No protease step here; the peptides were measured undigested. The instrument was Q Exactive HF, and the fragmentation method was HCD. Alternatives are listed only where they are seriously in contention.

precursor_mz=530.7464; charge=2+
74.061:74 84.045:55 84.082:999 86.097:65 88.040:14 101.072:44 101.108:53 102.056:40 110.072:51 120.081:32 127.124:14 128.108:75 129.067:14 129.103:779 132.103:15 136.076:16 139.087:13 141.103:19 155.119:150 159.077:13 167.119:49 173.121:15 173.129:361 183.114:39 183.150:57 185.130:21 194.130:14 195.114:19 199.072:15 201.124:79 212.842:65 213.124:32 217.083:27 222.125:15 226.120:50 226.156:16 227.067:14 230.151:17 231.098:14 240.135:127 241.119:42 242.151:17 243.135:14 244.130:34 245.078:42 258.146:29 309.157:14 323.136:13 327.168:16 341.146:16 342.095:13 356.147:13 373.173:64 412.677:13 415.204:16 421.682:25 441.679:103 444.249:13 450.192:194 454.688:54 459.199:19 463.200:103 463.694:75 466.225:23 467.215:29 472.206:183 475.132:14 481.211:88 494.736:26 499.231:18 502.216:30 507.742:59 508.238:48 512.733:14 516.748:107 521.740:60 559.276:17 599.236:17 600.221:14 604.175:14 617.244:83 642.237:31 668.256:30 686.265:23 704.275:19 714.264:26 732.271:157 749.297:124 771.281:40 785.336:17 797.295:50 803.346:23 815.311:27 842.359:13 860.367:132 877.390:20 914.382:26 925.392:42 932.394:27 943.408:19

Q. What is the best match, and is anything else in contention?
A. TVGDEGADTPV
Chance of being right: 95%

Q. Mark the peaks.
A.
y6	559.28
y8	803.35
y9	860.37
b2	201.12
b3	258.15
b4	373.17
b5	502.22
b10	943.41
y8-H2O	785.34
y9-H2O	842.36
b2-H2O	183.11
b3-H2O	240.14
b10-H2O	925.39
a1	74.06
a2	173.13
a3	230.15
precursor-H2O^2	521.74
imm E-H2O	84.05
imm D	88.04
imm E	102.06

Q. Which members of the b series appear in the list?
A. b2, b3, b4, b5 and b10.

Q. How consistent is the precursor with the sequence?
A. Error in ppm: +5.9 (calculated m/z 530.7433).